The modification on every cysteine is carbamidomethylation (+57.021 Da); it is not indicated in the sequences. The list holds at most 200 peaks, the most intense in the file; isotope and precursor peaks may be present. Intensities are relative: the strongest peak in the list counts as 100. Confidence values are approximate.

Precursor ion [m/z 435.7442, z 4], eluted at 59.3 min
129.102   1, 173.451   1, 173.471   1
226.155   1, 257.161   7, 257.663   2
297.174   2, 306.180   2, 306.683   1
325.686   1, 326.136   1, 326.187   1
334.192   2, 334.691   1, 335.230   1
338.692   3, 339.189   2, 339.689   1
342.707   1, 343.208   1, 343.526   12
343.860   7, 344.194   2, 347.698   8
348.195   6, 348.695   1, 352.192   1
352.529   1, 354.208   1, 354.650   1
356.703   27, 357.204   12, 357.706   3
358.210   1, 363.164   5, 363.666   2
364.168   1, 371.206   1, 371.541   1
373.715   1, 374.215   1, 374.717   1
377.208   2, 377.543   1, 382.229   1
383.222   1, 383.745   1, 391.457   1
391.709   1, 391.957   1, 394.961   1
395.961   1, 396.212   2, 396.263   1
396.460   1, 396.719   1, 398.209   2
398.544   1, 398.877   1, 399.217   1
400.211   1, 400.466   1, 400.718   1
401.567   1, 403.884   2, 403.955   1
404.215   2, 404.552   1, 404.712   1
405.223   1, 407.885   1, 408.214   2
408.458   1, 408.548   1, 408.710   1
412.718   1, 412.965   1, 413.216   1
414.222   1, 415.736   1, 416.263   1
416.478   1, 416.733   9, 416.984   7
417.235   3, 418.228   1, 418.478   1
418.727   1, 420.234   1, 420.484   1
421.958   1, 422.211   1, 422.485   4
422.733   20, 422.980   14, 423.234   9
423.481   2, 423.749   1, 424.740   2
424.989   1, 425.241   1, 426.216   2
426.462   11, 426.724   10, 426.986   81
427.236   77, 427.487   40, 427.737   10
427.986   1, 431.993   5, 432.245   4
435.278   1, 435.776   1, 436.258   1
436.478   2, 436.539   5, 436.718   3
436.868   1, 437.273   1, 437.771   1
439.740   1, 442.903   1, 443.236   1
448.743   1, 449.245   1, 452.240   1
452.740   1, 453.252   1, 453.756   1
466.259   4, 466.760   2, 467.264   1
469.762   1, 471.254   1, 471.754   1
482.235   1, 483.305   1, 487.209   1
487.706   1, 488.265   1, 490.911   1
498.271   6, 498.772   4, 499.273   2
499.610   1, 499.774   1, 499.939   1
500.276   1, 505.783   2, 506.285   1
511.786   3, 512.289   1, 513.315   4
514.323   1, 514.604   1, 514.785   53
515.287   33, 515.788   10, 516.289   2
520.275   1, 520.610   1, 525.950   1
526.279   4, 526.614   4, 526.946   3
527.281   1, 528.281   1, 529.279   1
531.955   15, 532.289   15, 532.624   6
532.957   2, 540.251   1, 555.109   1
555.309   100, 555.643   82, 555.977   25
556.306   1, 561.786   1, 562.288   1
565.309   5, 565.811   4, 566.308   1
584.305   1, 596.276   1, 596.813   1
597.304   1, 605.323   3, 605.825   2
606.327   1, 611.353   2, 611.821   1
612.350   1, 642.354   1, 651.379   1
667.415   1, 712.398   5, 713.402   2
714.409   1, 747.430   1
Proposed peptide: KPGLSQTPSPPHPQLR
Confidence: strong
Molecular formula: C77H126N24O22
Explained intensity: 25%
Bonds covered: 9 of 15
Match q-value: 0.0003
Source protein: Cortactin-binding protein 2 (Cttnbp2, B9EJA2)
Residues: 546-561
Organism: Mus musculus
Order not fixed by the main ion series: K1-P2, G3-L4, S5-Q6, P11-H12, Q14-R16
Ion assignments: y3 (416.26), y4 (513.32), y4 2+ (257.16), y6 (747.43), y6 2+ (374.22), y8 2+ (466.26), y9 2+ (514.79), y9 3+ (343.53), y10 2+ (565.31), y10 3+ (377.21), b2 (226.16), b4 (396.26), b6 (611.35), b6 2+ (306.18), b7 (712.40), b7 2+ (356.70), b9 2+ (448.74), y9-H2O 2+ (505.78), b6-H2O 2+ (297.17), b7-H2O 2+ (347.70), b8-NH3 2+ (396.72), b9-H2O 2+ (439.74), b10-H2O 2+ (488.27), b12-H2O 2+ (605.32), PGLSQT internal (584.31), y4 2+ 13C (257.66), b6 2+ 13C (306.68), y9 3+ 13C (343.86), y9 3+ 13C2 (344.19), b7 2+ 13C (357.20), b7 2+ 13C2 (357.71), b7 2+ 13C3 (358.21), y6 2+ 13C (374.72), y10 3+ 13C (377.54), b9 2+ 13C (449.25), y8 2+ 13C (466.76), y8 2+ 13C2 (467.26), y9-H2O 2+ 13C (506.29), y4 13C (514.32), y9 2+ 13C (515.29), y9 2+ 13C2 (515.79), y9 2+ 13C3 (516.29), y10 2+ 13C (565.81), y10 2+ 13C2 (566.31), b12-H2O 2+ 13C (605.83), b12-H2O 2+ 13C2 (606.33), b7 13C (713.40), b7 13C2 (714.41)

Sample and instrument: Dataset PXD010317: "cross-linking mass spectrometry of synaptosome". Sample from Mus musculus. Sample conditions: run type: fraction series; strain: C57BL/6; material: hippocampus; extract: synaptosome fraction; treatment: DSSO cross-linking; fraction: SCX fraction 19. The proteins were cleaved with trypsin. Data were collected with CID fragmentation on LTQ Orbitrap Elite.